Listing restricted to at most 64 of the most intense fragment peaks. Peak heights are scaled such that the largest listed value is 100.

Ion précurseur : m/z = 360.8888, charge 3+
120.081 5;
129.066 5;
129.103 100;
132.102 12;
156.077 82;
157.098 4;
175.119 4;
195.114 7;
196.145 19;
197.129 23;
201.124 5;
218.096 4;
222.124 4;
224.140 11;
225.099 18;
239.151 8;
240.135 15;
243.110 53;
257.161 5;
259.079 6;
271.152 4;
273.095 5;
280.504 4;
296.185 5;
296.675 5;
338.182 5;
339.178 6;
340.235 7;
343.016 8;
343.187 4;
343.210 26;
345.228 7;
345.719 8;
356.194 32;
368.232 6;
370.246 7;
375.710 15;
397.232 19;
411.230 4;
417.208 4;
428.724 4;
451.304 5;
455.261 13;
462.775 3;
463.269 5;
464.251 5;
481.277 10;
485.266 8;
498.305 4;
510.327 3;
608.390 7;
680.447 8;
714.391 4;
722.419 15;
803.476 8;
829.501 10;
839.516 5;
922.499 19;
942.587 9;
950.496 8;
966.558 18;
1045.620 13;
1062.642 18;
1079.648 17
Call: QLKQKVLSH
Confidence: confident, 99%
Could also be: nothing close
Modifications: none | Elemental formula: C48H85N15O13 | Bond coverage: 7 of 8 | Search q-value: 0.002 | Protein match: Transcription factor JunD (JUND, P17535) | Position in protein: 323-331 | Protein's organism: Homo sapiens | Stretches of unproven order: Q1-L2
Ions assigned:
156.077  y1
224.140  b2-H2O
225.099  y2-H2O
243.110  y2
338.182  y3-H2O
356.194  y3
370.246  b3
455.261  y4
481.277  b4-NH3
498.305  b4
608.390  b5-H2O
839.516  y7

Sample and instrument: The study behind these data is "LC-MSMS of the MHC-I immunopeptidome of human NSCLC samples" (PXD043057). The sample is from Homo sapiens. Sample details: material: lung tumor tissue; clinical group: non-small cell lung carcinoma; extract: MHC class I immunoprecipitation (W6/32), eluted peptides. These are peptides measured without any protease digest. What were the spectra measured on? orbitrap.